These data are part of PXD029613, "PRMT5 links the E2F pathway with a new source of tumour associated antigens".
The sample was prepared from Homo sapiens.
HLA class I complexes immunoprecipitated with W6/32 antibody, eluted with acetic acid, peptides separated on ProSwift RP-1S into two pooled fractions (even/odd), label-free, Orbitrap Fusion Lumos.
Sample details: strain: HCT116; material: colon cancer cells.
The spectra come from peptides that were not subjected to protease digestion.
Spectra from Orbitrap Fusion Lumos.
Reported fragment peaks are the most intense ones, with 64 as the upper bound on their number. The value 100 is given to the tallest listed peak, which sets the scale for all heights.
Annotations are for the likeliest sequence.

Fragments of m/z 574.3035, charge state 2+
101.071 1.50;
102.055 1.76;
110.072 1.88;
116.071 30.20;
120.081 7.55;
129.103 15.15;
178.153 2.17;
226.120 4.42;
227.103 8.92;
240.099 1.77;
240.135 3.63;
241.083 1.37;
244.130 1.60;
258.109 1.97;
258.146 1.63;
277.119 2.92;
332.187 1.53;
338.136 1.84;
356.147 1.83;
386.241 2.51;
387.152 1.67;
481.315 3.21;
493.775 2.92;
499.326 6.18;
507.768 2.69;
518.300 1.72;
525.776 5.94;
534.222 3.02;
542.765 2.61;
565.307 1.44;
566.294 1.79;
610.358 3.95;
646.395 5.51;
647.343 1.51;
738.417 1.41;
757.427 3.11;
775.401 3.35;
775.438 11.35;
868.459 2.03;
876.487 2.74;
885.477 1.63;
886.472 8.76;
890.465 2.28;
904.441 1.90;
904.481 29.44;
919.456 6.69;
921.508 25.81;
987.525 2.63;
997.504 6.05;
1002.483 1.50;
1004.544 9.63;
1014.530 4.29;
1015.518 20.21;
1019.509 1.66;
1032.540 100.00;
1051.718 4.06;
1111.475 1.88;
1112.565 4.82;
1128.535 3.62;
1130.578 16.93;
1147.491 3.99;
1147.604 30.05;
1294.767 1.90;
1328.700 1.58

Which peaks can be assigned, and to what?
116.071 is y1 +P, 244.130 is y2 +Q, 890.465 is y7, 1019.509 is y8 +E, 258.146 is b2 +KE, 386.241 is b3 +K, 499.326 is b4 +I, 646.395 is b5 +F, 775.438 is b6 +E, 904.481 is b7 +E, 1032.540 is b8 +Q, 226.120 is y2-H2O, 227.103 is y2-NH3, 356.147 is y3-NH3, 1002.483 is y8-NH3, 240.135 is b2-H2O, 481.315 is b4-H2O, 757.427 is b6-H2O, 886.472 is b7-H2O, 1014.530 is b8-H2O, 1015.518 is b8-NH3, 507.768 is b8-H2O^2+, 876.487 is a7, 1004.544 is a8, 1147.604 is p, 240.099 is internal EQ-H2O, 258.109 is internal EQ, 277.119 is internal FE, 387.152 is internal EEQ, 518.300 is internal EKIF, 534.222 is internal FEEQ, 101.071 is imm. Q, 102.055 is imm. E, 120.081 is imm. F

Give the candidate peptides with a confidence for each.
KEKIFEEQP
Certainty: 99%

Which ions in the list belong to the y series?
y1, y2, y7 and y8.